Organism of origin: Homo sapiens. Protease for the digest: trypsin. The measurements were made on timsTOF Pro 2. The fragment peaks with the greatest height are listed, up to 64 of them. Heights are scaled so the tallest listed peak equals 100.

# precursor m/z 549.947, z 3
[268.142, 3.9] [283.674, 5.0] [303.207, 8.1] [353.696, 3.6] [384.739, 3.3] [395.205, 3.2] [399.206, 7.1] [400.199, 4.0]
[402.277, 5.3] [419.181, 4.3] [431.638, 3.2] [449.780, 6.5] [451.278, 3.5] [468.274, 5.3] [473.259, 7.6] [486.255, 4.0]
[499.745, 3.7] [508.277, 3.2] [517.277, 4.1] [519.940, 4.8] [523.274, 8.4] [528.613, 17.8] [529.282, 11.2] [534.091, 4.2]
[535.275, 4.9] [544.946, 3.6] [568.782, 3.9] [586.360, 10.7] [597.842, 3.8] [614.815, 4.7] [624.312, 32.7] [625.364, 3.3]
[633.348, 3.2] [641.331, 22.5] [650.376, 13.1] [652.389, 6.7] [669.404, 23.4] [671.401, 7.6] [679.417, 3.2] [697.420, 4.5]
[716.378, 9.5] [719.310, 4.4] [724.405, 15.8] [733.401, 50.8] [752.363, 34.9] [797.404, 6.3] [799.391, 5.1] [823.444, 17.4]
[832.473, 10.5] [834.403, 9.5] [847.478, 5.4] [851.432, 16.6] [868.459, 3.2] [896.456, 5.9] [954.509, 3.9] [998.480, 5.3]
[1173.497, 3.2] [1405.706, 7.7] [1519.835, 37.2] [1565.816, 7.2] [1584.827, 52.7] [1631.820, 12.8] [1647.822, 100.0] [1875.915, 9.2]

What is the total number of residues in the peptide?
Its length is 13 residues.

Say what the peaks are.
402.277 -> y3 +VKR, 650.376 -> y5 +M(ox)T, 797.404 -> y6 +M(ox), 399.206 -> y6 2+, 896.456 -> y7 +V, 268.142 -> b2 +(pyro)-QR, 624.312 -> b5 +VQE, 752.363 -> b6 +Q, 851.432 -> b7 +V, 998.480 -> b8 +M(ox), 499.745 -> b8 2+, 633.348 -> y5-NH3, 733.401 -> y6-CH4SO, 832.473 -> y7-CH4SO, 568.782 -> y9-NH3 2+, 834.403 -> b7-NH3, 823.444 -> a7

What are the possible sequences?
1. (pyro)-QRVQEQVM(ox)M(ox)TVKR	very high

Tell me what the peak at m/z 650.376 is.
Assignment for m/z 650.376: y5, i.e. the last 5 residues (MTVKR), charge 1+.

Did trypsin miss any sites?
Yes; the enzyme missed 2, after R2 and K12.

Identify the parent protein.
Plakophilin-1 (PKP1, Q13835), residues 39 to 51.

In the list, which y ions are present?
y3, y5, y6 and y7.